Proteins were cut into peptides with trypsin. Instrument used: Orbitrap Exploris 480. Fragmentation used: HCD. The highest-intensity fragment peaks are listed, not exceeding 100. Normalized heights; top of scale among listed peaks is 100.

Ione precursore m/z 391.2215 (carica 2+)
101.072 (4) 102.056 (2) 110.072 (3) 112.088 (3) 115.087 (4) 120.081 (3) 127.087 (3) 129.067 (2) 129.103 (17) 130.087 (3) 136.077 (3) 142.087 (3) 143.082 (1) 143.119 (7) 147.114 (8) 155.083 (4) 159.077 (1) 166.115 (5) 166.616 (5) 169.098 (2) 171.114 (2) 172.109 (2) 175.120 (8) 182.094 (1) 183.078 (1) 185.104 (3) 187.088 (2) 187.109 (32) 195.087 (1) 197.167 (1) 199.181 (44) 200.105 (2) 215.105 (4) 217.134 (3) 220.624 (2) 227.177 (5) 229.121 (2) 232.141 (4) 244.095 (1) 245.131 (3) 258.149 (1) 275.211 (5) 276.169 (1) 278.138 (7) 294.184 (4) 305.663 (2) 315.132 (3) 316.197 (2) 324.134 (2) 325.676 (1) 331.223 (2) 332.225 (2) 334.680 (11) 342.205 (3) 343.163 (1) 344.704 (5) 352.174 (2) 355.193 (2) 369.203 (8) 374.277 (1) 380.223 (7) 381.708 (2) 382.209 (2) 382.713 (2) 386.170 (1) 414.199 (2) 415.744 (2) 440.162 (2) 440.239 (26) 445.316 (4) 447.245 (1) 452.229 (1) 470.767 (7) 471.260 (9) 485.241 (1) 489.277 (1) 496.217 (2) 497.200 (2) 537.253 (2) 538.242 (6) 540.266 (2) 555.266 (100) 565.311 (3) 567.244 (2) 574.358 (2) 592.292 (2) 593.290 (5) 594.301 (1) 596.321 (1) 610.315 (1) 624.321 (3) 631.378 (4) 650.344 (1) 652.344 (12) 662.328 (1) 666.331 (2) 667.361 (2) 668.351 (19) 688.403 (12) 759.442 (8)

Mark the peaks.
y5 555.266 | a2 199.181 | y4 440.239 | y6 668.351 | y6^2 334.680 | y3 369.203 | y1 175.120 | y5^2 278.138 | y5-NH3 538.242 | b2 227.177 | y2 232.141 | Imm-H 110.072 | b3 342.205 | Imm-R-NH3 112.088 | precursor-NH3^2 382.713 | internal DAH 324.134 | y5-H2O 537.253 | y4^2 220.624 | y3-NH3 352.174 | internal ID 229.121 | y6-H2O^2 325.676 | y6-H2O 650.344 | internal HG 195.087

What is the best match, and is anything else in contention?
- LIDAHGR (99%)
Probable co-eluting peptide: DVQAAGGEAVKK (3+, m/z 391.55): y1 147.114 | b2 215.105 | y2 275.211 | b3 343.163 | y3 374.277 | b4 414.199 | y4 445.316 | b5 485.241 | y5 574.358 | y6 631.378 | y7 688.403 | y8 759.442